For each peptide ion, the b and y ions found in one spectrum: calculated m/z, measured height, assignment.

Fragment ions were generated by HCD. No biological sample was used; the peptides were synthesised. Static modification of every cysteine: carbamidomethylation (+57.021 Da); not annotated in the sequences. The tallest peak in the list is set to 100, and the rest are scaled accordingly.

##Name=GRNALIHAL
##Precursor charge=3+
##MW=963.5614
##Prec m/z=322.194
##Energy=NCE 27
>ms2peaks
132.102   12 "y1"
200.109   3 "b4^2"
203.139   3 "y2"
214.130   22 "b2"
283.687   2 "y5^2"
328.173   100 "b3"
340.198   70 "y3"
399.210   100 "b4"
417.241   2 "b8^2"
453.282   57 "y4"
454.277   10 "y8^2"
512.294   7 "b5"
566.366   7 "y5"
625.378   6 "b6"

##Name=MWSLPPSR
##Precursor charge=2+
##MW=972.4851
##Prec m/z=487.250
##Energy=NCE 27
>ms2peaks
175.119   4 "y1"
228.632   6 "y4^2"
318.127   29 "b2"
359.204   3 "y3"
405.159   12 "b3"
421.730   3 "y7^2"
456.257   64 "y4"
569.341   13 "y5"
656.373   100 "y6"
842.452   15 "y7"

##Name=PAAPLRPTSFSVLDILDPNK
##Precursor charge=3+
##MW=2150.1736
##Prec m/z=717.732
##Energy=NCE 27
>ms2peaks
147.113   11 "y1"
169.097   50 "b2"
240.134   61 "b3"
261.156   17 "y2"
358.208   67 "y3"
473.235   33 "y4"
519.790   11 "b10^2"
563.306   39 "b11^2"
586.320   28 "y5"
612.840   28 "b12^2"
669.382   17 "b13^2"
699.404   28 "y6"
726.896   56 "b14^2"
783.438   17 "b15^2"
814.430   67 "y7"
839.980   6 "b16^2"
897.493   33 "b17^2"
927.515   50 "y8"
946.020   33 "b18^2"
956.531   100 "y17^2"
992.049   89 "y18^2"
1027.568   50 "y19^2"
1125.605   11 "b11"
1224.674   11 "b12"

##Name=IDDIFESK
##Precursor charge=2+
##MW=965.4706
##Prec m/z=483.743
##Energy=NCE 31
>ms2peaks
147.113   8 "y1"
229.118   30 "b2"
234.145   44 "y2"
344.145   39 "b3"
363.187   18 "y3"
510.256   43 "y4"
623.340   20 "y5"
738.367   55 "y6"
853.394   100 "y7"

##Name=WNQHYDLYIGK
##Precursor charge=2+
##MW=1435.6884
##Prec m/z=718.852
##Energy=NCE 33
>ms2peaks
147.113   23 "y1"
204.134   100 "y2"
301.130   20 "b2"
317.218   36 "y3"
422.672   1 "b6^2"
429.188   9 "b3"
479.214   2 "b7^2"
480.282   13 "y4"
504.761   9 "y8^2"
566.247   9 "b4"
568.790   3 "y9^2"
593.366   12 "y5"
617.288   5 "b9^2"
625.812   14 "y10^2"
708.393   11 "y6"
729.310   7 "b5"
844.337   13 "b6"
871.456   19 "y7"
957.421   20 "b7"
1008.515   18 "y8"
1120.485   22 "b8"
1136.573   4 "y9"
1233.569   6 "b9"
1250.616   3 "y10"
1290.590   2 "b10"

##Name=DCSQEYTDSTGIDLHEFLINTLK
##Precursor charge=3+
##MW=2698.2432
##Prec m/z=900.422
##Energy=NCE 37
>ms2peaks
147.113   37 "y1"
260.197   27 "y2"
276.065   100 "b2"
361.245   26 "y3"
363.097   17 "b3"
475.287   47 "y4"
491.155   15 "b4"
557.816   16 "y9^2"
588.372   26 "y5"
614.358   3 "y10^2"
620.198   19 "b5"
671.872   3 "y11^2"
701.456   19 "y6"
728.414   3 "y12^2"
756.925   10 "y13^2"
807.448   10 "y14^2"
848.524   31 "y7"
850.965   10 "y15^2"
908.478   6 "y16^2"
959.002   7 "y17^2"
977.567   30 "y8"
1040.533   3 "y18^2"
1114.625   33 "y9"
1342.737   20 "y11"
1512.842   12 "y13"
1613.890   3 "y14"
1916.996   3 "y17"

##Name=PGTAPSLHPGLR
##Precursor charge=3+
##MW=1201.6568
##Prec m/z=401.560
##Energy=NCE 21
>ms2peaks
155.081   12 "b2"
175.119   3 "y1"
221.642   9 "y4^2"
256.129   6 "b3"
290.172   14 "y5^2"
327.166   8 "b4"
345.224   3 "y3"
381.201   37 "b8^2"
390.230   2 "y7^2"
438.756   72 "y8^2"
442.277   100 "y4"
474.275   20 "y9^2"
511.251   4 "b6"
524.799   18 "y10^2"
553.309   67 "y11^2"
579.336   15 "y5"
624.335   18 "b7"
692.420   2 "y6"
761.394   3 "b8"
779.452   4 "y7"
876.505   9 "y8"

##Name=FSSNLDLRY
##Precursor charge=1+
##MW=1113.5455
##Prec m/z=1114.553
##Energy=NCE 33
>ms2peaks
235.108   2 "b2"
338.182   6 "y2"
436.183   4 "b4"
451.266   100 "y3"
549.267   7 "b5"
566.293   4 "y4"
664.294   7 "b6"
679.377   2 "y5"
777.378   2 "b7"
880.452   3 "y7"
933.479   12 "b8"

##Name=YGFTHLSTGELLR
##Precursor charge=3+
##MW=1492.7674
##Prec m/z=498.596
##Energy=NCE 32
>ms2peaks
175.119   24 "y1"
201.147   1 "y3^2"
221.092   22 "b2"
288.203   13 "y2"
303.637   6 "b5^2"
344.703   1 "y6^2"
360.179   1 "b6^2"
401.287   26 "y3"
513.291   64 "y9^2"
530.330   10 "y4"
563.814   27 "y10^2"
587.351   36 "y5"
606.267   8 "b5"
637.349   14 "y11^2"
665.859   84 "y12^2"
688.399   31 "y6"
719.351   2 "b6"
775.431   100 "y7"
806.383   1 "b7"
888.515   54 "y8"
1025.574   11 "y9"
1093.495   1 "b10"
1126.621   2 "y10"

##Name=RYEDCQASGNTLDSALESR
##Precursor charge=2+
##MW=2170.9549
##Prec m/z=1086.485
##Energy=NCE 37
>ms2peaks
175.119   26 "y1"
262.151   67 "y2"
320.172   4 "b2"
391.194   6 "y3"
449.214   12 "b3"
504.278   7 "y4"
564.241   71 "b4"
575.315   5 "y5"
641.759   9 "b11^2"
662.347   100 "y6"
724.272   5 "b5"
777.374   5 "y7"
852.331   8 "b6"
890.458   4 "y8"
923.368   10 "b7"
991.505   3 "y9"
1010.400   6 "b8"
1067.421   5 "b9"
1162.570   6 "y11"
1181.464   4 "b10"
1249.602   8 "y12"
1282.512   4 "b11"
1320.639   6 "y13"
1510.623   27 "b13"
1608.728   16 "y15"
1668.692   4 "b15"
1910.818   3 "b17"